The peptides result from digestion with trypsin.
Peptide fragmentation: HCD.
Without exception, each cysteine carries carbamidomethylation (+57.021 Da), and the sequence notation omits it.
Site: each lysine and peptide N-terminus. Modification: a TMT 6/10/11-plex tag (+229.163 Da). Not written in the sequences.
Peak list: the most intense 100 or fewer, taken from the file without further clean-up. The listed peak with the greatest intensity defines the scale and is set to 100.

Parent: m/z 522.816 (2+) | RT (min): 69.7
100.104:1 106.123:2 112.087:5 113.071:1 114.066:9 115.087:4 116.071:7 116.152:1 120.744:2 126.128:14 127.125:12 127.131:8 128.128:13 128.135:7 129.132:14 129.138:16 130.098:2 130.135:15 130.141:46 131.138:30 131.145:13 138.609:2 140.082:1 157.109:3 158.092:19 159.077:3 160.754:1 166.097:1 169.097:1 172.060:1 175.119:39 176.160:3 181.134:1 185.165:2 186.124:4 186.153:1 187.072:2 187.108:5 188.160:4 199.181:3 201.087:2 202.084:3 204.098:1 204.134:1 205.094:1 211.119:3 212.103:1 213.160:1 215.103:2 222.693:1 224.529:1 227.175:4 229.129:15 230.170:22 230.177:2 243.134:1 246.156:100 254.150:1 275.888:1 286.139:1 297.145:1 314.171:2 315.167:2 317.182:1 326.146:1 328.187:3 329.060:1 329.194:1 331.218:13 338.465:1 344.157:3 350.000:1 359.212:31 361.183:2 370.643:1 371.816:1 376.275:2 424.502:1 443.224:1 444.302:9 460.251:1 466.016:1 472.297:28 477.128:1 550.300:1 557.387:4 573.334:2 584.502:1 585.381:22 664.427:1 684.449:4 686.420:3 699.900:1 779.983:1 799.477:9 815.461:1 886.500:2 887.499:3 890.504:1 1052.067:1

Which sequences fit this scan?
ELLVDAR, probability 99%

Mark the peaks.
R-NH3 immonium = 112.087, reporter ion = 126.128, reporter ion = 127.125, reporter ion = 127.131, reporter ion = 128.128, reporter ion = 128.135, reporter ion = 129.132, reporter ion = 129.138, reporter ion = 130.135, reporter ion = 130.141, reporter ion = 131.138, reporter ion = 131.145, y1-H2O+ = 157.109, y1-NH3+ = 158.092, internal DA-CO = 159.077, y1+ = 175.119, internal LV-CO = 185.165, internal DA = 187.072, internal VD-CO = 187.108, internal LL-CO = 199.181, internal LV = 213.160, internal VD = 215.103, internal LL = 227.175, y2-NH3+ = 229.129, cleaved tag = 230.170, y2+ = 246.156, internal VDA = 286.139, internal LVD = 328.187, a1+ = 331.218, y3-NH3+ = 344.157, b1+ = 359.212, y3+ = 361.183, y4-NH3+ = 443.224, a2+ = 444.302, y4+ = 460.251, b2+ = 472.297, a3+ = 557.387, y5+ = 573.334, b3+ = 585.381, b4+ = 684.449, y6+ = 686.420, b5+ = 799.477

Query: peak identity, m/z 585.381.
mz=585.381; ion=b3+; description=the first 3 residues (ELL), charge 1+

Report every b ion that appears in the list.
b1, b2, b3, b4 and b5.